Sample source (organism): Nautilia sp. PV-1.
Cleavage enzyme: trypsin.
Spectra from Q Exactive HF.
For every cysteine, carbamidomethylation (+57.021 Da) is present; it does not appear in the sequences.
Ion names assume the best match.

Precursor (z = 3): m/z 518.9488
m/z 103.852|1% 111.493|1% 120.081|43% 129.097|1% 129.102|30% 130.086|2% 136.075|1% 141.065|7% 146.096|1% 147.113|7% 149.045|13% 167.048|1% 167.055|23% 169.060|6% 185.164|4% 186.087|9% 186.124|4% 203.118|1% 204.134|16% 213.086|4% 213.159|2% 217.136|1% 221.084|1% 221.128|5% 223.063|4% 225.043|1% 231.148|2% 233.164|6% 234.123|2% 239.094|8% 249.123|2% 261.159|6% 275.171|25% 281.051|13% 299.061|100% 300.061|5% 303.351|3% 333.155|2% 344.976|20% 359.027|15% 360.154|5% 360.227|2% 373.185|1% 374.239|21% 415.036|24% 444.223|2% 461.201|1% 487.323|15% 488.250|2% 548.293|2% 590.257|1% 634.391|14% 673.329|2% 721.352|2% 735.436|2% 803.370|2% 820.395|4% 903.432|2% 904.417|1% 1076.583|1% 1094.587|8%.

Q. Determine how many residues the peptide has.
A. The peptide is 14 residues long.

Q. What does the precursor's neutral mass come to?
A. 1553.825 Da; that is (m/z − 1.00728) times 3.

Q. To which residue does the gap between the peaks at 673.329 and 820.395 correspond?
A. Gap of 147.066 observed, consistent with residue mass 147.068 for phenylalanine (F).

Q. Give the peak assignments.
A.
147.113 y1
204.134 y2
275.171 y3
374.239 y4
487.323 y5
634.391 y6
735.436 y7
1094.587 y10
186.087 b2
333.155 b3
673.329 b6
820.395 b7
129.102 y1-H2O
130.086 y1-NH3
186.124 y2-H2O
1076.583 y10-H2O
169.060 b2-NH3
444.223 b4-NH3
803.370 b7-NH3
903.432 b8-H2O
904.417 b8-NH3
360.154 int. PDF
360.227 int. FLV
461.201 int. PDFT
488.250 int. FKPD
721.352 int. PDFTFL
120.081 F immonium

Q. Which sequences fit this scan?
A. ANFKPDFTFLVAGK (very strong, 99%)

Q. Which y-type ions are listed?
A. y1, y2, y3, y4, y5, y6, y7 and y10.

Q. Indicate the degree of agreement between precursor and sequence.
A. Theoretical m/z 518.9487; mass error +0.2 ppm.